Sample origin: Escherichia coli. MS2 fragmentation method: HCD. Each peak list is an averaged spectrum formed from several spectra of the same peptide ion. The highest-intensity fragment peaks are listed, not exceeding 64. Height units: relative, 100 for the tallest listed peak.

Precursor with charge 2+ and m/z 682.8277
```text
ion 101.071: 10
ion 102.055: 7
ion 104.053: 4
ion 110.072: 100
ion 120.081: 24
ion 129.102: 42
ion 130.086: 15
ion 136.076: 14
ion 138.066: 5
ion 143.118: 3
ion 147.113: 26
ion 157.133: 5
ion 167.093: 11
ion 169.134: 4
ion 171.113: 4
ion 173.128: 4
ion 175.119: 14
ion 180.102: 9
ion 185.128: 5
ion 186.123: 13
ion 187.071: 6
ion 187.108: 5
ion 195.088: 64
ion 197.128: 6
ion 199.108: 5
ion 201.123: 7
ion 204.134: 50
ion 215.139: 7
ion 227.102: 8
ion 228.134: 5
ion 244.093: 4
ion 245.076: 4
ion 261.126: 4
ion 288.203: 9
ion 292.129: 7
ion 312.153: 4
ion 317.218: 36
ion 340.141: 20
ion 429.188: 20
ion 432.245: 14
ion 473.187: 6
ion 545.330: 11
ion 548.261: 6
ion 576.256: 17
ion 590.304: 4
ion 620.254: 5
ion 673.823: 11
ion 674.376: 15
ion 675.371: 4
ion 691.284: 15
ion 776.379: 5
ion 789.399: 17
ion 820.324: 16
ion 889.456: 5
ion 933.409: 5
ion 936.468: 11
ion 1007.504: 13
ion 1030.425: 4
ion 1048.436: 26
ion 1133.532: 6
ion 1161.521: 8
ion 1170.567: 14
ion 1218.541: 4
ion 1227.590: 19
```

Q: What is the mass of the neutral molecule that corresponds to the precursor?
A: 1363.641 Da, calculated as (m/z − 1.00728) × 2.

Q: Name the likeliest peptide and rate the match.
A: HGYAFN[Deamidated]ELDLGK
Assignment confidence: secure

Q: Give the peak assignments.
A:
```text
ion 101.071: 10 ?
ion 102.055: 7 imm(E)
ion 104.053: 4 ?
ion 110.072: 100 imm(H)
ion 120.081: 24 imm(F)
ion 129.102: 42 y1-H2O
ion 130.086: 15 y1-NH3
ion 136.076: 14 imm(Y)
ion 138.066: 5 ?
ion 143.118: 3 LG-CO internal
ion 147.113: 26 y1
ion 157.133: 5 ?
ion 167.093: 11 a2
ion 169.134: 4 ?
ion 171.113: 4 LG internal
ion 173.128: 4 ?
ion 175.119: 14 ?
ion 180.102: 9 ?
ion 185.128: 5 ?
ion 186.123: 13 y2-H2O
ion 187.071: 6 ?
ion 187.108: 5 y2-NH3
ion 195.088: 64 b2
ion 197.128: 6 ?
ion 199.108: 5 ?
ion 201.123: 7 ?
ion 204.134: 50 y2
ion 215.139: 7 ?
ion 227.102: 8 ?
ion 228.134: 5 ?
ion 244.093: 4 ?
ion 245.076: 4 N[Deamidated]E internal
ion 261.126: 4 ?
ion 288.203: 9 ?
ion 292.129: 7 GYA internal
ion 312.153: 4 ?
ion 317.218: 36 y3
ion 340.141: 20 b3-H2O
ion 429.188: 20 b4
ion 432.245: 14 y4
ion 473.187: 6 N[Deamidated]ELD internal
ion 545.330: 11 y5
ion 548.261: 6 a5
ion 576.256: 17 b5
ion 590.304: 4 ?
ion 620.254: 5 ?
ion 673.823: 11 precursor-H2O++
ion 674.376: 15 y6
ion 675.371: 4 y6 iso1
ion 691.284: 15 b6
ion 776.379: 5 ?
ion 789.399: 17 y7
ion 820.324: 16 b7
ion 889.456: 5 ?
ion 933.409: 5 b8
ion 936.468: 11 y8
ion 1007.504: 13 y9
ion 1030.425: 4 b9-H2O
ion 1048.436: 26 b9
ion 1133.532: 6 a10
ion 1161.521: 8 b10
ion 1170.567: 14 y10
ion 1218.541: 4 b11
ion 1227.590: 19 y11
```

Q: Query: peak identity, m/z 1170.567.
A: m/z 1170.567 is due to y10, that is, the last 10 residues (YAFNELDLGK), charge 1+.

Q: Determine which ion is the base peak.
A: For m/z 110.072, the assignment is imm(H): the immonium ion of histidine.

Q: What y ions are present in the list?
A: y1, y2, y3, y4, y5, y6, y7, y8, y9, y10 and y11.

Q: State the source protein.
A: Macrodomain Ori protein (maoP, P0ADN2), residues 38 to 49.